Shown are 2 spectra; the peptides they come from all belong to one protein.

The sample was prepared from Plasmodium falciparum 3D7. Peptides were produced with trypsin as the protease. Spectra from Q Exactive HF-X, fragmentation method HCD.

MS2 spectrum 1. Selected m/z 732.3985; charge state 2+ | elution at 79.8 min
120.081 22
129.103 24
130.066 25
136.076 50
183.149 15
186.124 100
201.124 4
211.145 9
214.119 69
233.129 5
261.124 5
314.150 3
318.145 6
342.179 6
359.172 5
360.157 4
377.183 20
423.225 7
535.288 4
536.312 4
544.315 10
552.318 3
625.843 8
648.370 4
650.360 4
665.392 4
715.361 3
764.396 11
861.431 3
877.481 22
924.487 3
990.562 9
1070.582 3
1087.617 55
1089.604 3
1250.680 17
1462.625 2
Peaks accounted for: {"immonium F": 120.081, "y1-H2O": 129.103, "immonium Y": 136.076, "PI-CO internal": 183.149, "a2": 186.124, "PI internal": 211.145, "b2": 214.119, "YP-CO internal": 233.129, "YP internal": 261.124, "LNN internal": 342.179, "b3-H2O": 359.172, "b3-NH3": 360.157, "b3": 377.183, "y3": 423.225, "y4": 536.312, "y9++": 544.315, "PILNN internal": 552.318, "y10++": 625.843, "y6": 764.396, "y7": 877.481, "y8": 990.562, "y9-NH3": 1070.582, "y9": 1087.617, "y10": 1250.680}
Ranked matches: {"NVYPILNNLFEK": "99%"}

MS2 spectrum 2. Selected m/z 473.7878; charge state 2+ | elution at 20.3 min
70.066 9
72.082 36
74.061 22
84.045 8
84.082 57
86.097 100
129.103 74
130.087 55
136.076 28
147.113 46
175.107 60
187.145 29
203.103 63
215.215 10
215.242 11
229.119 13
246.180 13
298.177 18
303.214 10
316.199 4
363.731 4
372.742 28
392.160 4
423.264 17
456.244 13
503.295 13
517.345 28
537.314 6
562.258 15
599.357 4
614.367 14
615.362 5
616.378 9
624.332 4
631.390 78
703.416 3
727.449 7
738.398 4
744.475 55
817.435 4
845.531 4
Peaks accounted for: {"a1": 74.061, "immonium K-NH3": 84.082, "immonium L/I": 86.097, "y1-H2O": 129.103, "y1-NH3": 130.087, "y1": 147.113, "a2": 175.107, "b2": 203.103, "b3-H2O": 298.177, "y2": 303.214, "y5++": 316.199, "y6++": 372.742, "y7++": 423.264, "y4": 517.345, "y5-NH3": 614.367, "y5": 631.390, "y6-NH3": 727.449, "y6": 744.475, "y7": 845.531}
Ranked matches: {"TTINTIRK": "99%"}

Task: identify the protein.
Rhoptry neck protein 3 (PF3D7_1252100, Q8I4R5).